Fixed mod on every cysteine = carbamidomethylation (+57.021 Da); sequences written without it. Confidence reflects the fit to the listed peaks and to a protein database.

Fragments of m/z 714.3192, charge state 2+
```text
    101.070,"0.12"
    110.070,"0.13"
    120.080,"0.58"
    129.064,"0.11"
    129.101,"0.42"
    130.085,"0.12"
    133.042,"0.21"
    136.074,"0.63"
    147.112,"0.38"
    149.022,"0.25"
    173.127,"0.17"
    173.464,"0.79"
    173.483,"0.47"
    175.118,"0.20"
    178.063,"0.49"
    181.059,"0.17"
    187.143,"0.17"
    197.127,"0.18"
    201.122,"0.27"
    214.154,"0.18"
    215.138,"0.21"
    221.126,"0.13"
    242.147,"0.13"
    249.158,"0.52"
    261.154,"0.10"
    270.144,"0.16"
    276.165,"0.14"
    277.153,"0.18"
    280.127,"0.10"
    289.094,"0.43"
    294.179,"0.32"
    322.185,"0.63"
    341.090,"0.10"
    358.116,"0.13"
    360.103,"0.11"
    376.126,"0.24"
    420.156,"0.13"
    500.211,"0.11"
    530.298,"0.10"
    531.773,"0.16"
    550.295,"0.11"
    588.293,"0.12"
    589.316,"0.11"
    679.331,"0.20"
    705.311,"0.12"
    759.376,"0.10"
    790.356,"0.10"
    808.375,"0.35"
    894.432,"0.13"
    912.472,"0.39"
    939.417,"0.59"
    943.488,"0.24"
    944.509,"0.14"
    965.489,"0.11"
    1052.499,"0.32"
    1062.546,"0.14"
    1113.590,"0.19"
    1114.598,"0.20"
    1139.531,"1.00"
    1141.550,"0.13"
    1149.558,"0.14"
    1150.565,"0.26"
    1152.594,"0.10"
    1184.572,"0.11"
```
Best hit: CQSLMEELDFR (confidence 99%)
Modified residues: only the fixed ones
Formula: C59H94N16O21S2
Mass error: +1.2 ppm
Cleavages seen: 8 of 10
Precursor neutral mass: 1426.624 Da
Residues whose order the peaks leave open: C1-Q2, L8-D9
Annotated peaks:
```text
    101.070,"0.12" <imm. Q>
    110.070,"0.13" <unassigned>
    120.080,"0.58" <imm. F>
    129.064,"0.11" <unassigned>
    129.101,"0.42" <unassigned>
    130.085,"0.12" <unassigned>
    133.042,"0.21" <a1>
    136.074,"0.63" <unassigned>
    147.112,"0.38" <unassigned>
    149.022,"0.25" <unassigned>
    173.127,"0.17" <unassigned>
    173.464,"0.79" <unassigned>
    173.483,"0.47" <unassigned>
    175.118,"0.20" <y1>
    178.063,"0.49" <unassigned>
    181.059,"0.17" <unassigned>
    187.143,"0.17" <unassigned>
    197.127,"0.18" <unassigned>
    201.122,"0.27" <unassigned>
    214.154,"0.18" <unassigned>
    215.138,"0.21" <unassigned>
    221.126,"0.13" <unassigned>
    242.147,"0.13" <unassigned>
    249.158,"0.52" <unassigned>
    261.154,"0.10" <unassigned>
    270.144,"0.16" <unassigned>
    276.165,"0.14" <unassigned>
    277.153,"0.18" <unassigned>
    280.127,"0.10" <unassigned>
    289.094,"0.43" <b2>
    294.179,"0.32" <unassigned>
    322.185,"0.63" <y2>
    341.090,"0.10" <unassigned>
    358.116,"0.13" <b3-H2O>
    360.103,"0.11" <unassigned>
    376.126,"0.24" <b3>
    420.156,"0.13" <unassigned>
    500.211,"0.11" <unassigned>
    530.298,"0.10" <unassigned>
    531.773,"0.16" <unassigned>
    550.295,"0.11" <y4>
    588.293,"0.12" <unassigned>
    589.316,"0.11" <unassigned>
    679.331,"0.20" <y5>
    705.311,"0.12" <precursor-H2O^2>
    759.376,"0.10" <unassigned>
    790.356,"0.10" <unassigned>
    808.375,"0.35" <y6>
    894.432,"0.13" <unassigned>
    912.472,"0.39" <unassigned>
    939.417,"0.59" <y7>
    943.488,"0.24" <unassigned>
    944.509,"0.14" <unassigned>
    965.489,"0.11" <unassigned>
    1052.499,"0.32" <y8>
    1062.546,"0.14" <unassigned>
    1113.590,"0.19" <unassigned>
    1114.598,"0.20" <unassigned>
    1139.531,"1.00" <y9>
    1141.550,"0.13" <unassigned>
    1149.558,"0.14" <unassigned>
    1150.565,"0.26" <unassigned>
    1152.594,"0.10" <unassigned>
    1184.572,"0.11" <unassigned>
```

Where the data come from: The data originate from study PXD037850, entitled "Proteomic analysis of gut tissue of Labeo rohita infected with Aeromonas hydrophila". Derived from Labeo rohita. The sample: material: intestine tissue; treatment: vehicle (PBS injection); time: 48 hours post infection. Digestion enzyme: trypsin. Mass spectrometer Orbitrap Fusion, fragmentation HCD.